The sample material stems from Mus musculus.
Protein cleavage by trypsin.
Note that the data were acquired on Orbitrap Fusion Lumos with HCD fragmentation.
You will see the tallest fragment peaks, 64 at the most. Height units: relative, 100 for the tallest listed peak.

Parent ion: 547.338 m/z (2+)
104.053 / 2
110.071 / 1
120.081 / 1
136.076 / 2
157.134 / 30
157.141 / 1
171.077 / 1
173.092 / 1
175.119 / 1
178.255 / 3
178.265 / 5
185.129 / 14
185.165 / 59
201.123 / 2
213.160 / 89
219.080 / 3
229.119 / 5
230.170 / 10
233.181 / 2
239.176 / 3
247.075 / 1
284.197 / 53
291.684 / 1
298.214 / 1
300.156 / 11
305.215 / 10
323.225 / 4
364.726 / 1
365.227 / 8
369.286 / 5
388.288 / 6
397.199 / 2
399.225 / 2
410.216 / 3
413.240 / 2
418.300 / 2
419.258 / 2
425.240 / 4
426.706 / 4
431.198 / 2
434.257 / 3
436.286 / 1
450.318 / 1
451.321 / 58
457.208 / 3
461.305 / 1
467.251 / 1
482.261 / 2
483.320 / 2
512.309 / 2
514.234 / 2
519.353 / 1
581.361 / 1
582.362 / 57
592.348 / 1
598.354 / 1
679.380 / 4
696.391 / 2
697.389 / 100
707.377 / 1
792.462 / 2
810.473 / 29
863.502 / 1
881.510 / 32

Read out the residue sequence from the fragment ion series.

The uncharged mass of the precursor at m/z 547.338 (2+) is 1092.661 Da.

y ions, from the C-terminus, starting at water plus a proton (19.018):
y1 451.321: +432.303 = K(+304.21)
y2 582.362: +131.041 = M
y3 697.389: +115.027 = D
y4 810.473: +113.084 = L/I
y5 881.510: +71.037 = A
From the last y ion up to MH+: 212.16 = a gap, perhaps L/I + V

b series, N-terminal residue first, counted from a proton (1.007):
b2 213.160: +212.153 = a gap, perhaps L/I + V
b3 284.197: +71.037 = A
b5 512.309: +228.112 = a gap, perhaps D + L/I, or E + V, or M + P
From the final b ion to the full peptide (MH+, water subtracted): 563.35 = a gap, perhaps K(+304.21) + M

Sequence with mass gaps: [212.153 Da]ALDMK(+304.21). Leu and Ile weigh the same, so both are written L.

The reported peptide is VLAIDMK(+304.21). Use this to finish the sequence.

212.153 Da is VL, whose residues add up to 212.152.
Peptide mass: 1092.654 Da (calculated).

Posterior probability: 0.98
Peak identities: 104.053: Imm-M, 157.134: internal LA-CO, 185.129: internal LA, 185.165: a2+, 201.123: internal ID-CO, 213.160: b2+, 219.080: internal DM-CO, 229.119: internal ID, 247.075: internal DM, 284.197: b3+, 298.214: internal LAI, 300.156: internal AID, 305.215: whole tag, 413.240: internal LAID, 431.198: internal AIDM, 451.321: y1+, 512.309: b5+, 582.362: y2+, 679.380: y3-H2O+, 697.389: y3+, 792.462: y4-H2O+, 810.473: y4+, 863.502: y5-H2O+, 881.510: y5+